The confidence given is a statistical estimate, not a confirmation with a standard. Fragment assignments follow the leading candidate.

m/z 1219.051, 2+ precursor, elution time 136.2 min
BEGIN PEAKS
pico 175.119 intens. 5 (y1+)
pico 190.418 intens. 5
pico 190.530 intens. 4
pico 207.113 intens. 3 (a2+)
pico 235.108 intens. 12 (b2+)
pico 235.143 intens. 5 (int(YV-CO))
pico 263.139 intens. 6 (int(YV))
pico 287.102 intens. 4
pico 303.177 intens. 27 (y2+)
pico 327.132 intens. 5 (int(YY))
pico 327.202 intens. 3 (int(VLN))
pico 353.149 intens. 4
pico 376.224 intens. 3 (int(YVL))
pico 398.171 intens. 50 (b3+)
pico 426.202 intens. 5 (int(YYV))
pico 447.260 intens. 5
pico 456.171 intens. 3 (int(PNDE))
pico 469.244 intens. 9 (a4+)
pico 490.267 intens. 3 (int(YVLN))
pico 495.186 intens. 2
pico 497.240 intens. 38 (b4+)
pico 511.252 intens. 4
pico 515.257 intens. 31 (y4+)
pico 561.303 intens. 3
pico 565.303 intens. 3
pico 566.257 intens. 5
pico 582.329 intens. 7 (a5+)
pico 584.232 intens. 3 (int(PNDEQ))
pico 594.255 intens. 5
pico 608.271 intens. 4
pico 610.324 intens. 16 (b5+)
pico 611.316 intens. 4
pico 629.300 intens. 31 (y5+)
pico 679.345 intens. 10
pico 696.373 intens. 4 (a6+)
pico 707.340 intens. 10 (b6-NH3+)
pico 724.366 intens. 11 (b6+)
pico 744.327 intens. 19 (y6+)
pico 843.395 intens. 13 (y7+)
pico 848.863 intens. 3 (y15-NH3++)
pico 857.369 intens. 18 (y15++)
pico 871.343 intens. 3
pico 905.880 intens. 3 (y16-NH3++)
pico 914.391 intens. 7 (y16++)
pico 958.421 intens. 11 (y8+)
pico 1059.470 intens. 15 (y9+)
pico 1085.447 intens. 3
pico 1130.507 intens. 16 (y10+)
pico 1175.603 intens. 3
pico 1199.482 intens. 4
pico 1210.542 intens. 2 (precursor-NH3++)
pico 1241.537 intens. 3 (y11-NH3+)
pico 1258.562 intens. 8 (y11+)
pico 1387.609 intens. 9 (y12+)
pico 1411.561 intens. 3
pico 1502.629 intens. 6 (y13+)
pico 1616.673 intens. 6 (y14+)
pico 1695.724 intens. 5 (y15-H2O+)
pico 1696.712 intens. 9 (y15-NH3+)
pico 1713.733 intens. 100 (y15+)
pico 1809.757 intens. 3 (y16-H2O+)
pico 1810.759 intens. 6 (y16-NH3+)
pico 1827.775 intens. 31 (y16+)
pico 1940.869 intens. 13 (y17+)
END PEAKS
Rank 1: AYYVLNPNDEQATDVDNPDQR [very strong, 99%]
Bonds covered: 18 of 20
Order not fixed by the main ion series: A1-Y2, P18-D19

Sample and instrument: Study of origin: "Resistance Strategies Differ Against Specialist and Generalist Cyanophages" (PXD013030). Experimental condition: organism: Synechococcus; treatment: cyanophage infection. Digestion: trypsin. Fragment spectra were generated by HCD and measured on Q Exactive.